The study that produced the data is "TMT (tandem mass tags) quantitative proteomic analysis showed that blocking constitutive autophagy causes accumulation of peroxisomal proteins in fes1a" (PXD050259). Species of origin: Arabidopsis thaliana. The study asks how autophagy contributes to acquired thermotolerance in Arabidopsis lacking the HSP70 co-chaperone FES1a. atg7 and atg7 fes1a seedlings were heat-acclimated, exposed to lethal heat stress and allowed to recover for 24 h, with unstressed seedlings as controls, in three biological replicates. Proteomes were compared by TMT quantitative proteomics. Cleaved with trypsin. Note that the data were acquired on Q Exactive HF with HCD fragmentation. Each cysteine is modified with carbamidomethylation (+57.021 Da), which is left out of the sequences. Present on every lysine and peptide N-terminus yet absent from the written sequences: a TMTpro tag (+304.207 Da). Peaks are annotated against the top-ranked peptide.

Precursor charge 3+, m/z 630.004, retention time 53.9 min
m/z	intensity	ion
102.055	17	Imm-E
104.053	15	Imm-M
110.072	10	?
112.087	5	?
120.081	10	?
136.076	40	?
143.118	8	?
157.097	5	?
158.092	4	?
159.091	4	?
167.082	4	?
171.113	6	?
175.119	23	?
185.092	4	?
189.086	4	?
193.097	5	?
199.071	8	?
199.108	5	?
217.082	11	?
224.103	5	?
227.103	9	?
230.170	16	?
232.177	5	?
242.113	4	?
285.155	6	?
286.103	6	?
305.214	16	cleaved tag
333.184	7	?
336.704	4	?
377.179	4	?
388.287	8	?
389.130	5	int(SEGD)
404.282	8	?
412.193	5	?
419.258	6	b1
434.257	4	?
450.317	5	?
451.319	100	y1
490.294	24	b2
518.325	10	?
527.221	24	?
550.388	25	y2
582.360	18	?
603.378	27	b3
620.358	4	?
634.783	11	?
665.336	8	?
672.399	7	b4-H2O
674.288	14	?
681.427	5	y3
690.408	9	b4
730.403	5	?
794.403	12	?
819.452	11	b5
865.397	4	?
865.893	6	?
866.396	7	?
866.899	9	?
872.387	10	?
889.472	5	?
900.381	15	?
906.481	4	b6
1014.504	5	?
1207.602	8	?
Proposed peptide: NALSESEGDMVK (prob. 99%)
Modified residues: only the fixed ones | Theoretical neutral mass: 1886.9905 Da | Share of listed intensity explained: 39% | Bond coverage: 9 of 11 | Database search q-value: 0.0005 | Observed mass: 1886.990 Da | Residues whose order the peaks leave open: E7-D9